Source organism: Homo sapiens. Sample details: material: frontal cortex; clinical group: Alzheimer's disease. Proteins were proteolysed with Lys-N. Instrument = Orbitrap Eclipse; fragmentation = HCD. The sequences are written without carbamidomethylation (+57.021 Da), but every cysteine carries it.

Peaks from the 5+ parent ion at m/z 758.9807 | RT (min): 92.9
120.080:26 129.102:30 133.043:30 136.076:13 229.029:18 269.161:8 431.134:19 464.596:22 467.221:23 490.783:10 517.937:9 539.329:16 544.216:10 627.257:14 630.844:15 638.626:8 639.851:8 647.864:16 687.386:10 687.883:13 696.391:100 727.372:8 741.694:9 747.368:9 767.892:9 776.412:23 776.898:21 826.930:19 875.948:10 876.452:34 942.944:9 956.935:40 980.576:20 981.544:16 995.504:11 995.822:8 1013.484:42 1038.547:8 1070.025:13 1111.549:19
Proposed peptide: KSKDYEFM(+15.99)WNPHLGYILTCPSNLGTGLRAGVHI (strong)
Modifications: oxidation on M8; Elemental formula: C171H260N46O48S2; Calculated monoisotopic mass: 3789.8760 Da; Explained intensity: 60%; Bond coverage: 9 of 32; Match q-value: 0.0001; Protein: Creatine kinase B-type (CKB, P12277); Species: Homo sapiens; Neutral mass: 3789.867 Da; Stretches of unproven order: K1-D4, Y5-Y15, S21-L23, G24-V31, H32-I33
Fragment ions: 120.080 is immonium F | 133.043 is immonium C(cam) | 136.076 is immonium Y | 269.161 is y2 | 464.596 is y14^3 | 490.783 is y10^2 | 517.937 is y15^3 | 647.864 is y13^2 | 687.386 is y14-H2O^2 | 687.883 is y14-NH3^2 | 696.391 is y14^2 | 747.368 is b18^3 | 767.892 is y15-NH3^2 | 776.412 is y15^2 | 826.930 is y16^2 | 956.935 is b15^2 | 980.576 is y10 | 1013.484 is b16^2 | 1070.025 is b17^2 | 1111.549 is y29^3